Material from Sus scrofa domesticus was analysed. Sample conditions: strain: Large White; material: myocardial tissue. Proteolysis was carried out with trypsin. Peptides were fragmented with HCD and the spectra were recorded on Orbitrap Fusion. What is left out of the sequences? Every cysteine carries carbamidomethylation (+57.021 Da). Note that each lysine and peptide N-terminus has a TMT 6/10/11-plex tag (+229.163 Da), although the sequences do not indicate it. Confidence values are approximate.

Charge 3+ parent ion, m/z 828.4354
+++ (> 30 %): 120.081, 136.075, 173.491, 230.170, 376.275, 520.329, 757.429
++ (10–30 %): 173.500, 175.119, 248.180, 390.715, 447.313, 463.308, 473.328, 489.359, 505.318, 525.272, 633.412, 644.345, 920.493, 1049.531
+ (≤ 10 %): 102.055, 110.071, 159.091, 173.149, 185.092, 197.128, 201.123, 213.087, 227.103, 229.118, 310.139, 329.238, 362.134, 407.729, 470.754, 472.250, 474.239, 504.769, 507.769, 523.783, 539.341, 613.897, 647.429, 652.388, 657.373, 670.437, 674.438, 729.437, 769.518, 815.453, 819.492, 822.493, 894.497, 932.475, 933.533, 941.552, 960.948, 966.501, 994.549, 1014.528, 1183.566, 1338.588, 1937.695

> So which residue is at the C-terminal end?
Residue: lysine (K).

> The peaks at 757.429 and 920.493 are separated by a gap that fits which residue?
Observed difference: 163.064. Matching residue: tyrosine (Y). Residue mass: 163.063.

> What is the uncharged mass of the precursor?
2482.284 Da; that is (m/z − 1.00728) times 3.

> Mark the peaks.
102.06: E immonium
136.08: Y immonium
159.09: W immonium
230.17: cleaved tag
376.28: y1+
463.31: y2+
474.24: b2+
520.33: y3+
633.41: y4+
644.35: b4+
729.44: a5+
757.43: b5+
819.49: y5+
920.49: b6+
933.53: y6+
1049.53: b7+

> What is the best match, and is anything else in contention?
EDLGLYECELVNWLGSK (prob. 99%)